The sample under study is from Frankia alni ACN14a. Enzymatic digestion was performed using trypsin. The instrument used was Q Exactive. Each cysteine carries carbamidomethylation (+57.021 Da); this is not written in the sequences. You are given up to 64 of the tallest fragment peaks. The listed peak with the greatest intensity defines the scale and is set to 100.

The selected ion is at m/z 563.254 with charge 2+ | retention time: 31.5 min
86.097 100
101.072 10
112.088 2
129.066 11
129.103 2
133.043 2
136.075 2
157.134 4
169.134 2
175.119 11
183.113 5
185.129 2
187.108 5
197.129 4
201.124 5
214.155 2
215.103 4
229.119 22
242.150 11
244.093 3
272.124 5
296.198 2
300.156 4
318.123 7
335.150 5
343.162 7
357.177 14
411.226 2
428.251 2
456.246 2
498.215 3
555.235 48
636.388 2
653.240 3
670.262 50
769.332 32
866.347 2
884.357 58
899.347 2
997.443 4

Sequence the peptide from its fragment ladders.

Converting the precursor at m/z 563.254 (2+) to neutral mass gives 1124.493 Da.

For the y series, read from the C-terminus and start from water plus a proton (19.018):
y1 175.119: +156.101 = R
y2 335.150: +160.031 = C(+57.02)
y3 498.215: +163.065 = Y
y4 555.235: +57.020 = G
y5 670.262: +115.027 = D
y6 769.332: +99.070 = V
y7 884.357: +115.025 = D
y8 997.443: +113.086 = L/I
Delta mass, final y ion to intact peptide (MH+): 128.06 = possibly Q, or A + G

The b series is read from the N-terminus and starts from a proton (1.007):
b? 129.066: +128.059 = possibly Q, or A + G
b? 242.150: +113.084 = L/I
b? 357.177: +115.027 = D
b? 456.246: +99.069 = V

Together the steps give [128.059 Da]LDVDGYCR, with each open stretch written as its mass. Leu and Ile weigh the same, so both are written L.

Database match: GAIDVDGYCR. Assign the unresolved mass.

GA accounts for the 128.059 gap (calc. 128.059).
Whole peptide: calculated 1124.492 Da, measured 1124.493.

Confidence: secure
Ion assignments: [(86.097, "imm. L/I"), (101.072, "a2"), (112.088, "imm. R-NH3"), (129.066, "b2"), (133.043, "imm. C(cam)"), (136.075, "imm. Y"), (157.134, "int AI-CO"), (175.119, "y1"), (185.129, "int AI"), (187.108, "int DV-CO"), (201.124, "int ID-CO"), (214.155, "a3"), (215.103, "int DV"), (229.119, "int ID"), (242.150, "b3"), (272.124, "int VDG"), (300.156, "int AID"), (318.123, "y2-NH3"), (335.150, "y2"), (357.177, "b4"), (428.251, "a5"), (456.246, "b5"), (498.215, "y3"), (555.235, "y4"), (653.240, "y5-NH3"), (670.262, "y5"), (769.332, "y6"), (866.347, "y7-H2O"), (884.357, "y7"), (997.443, "y8")]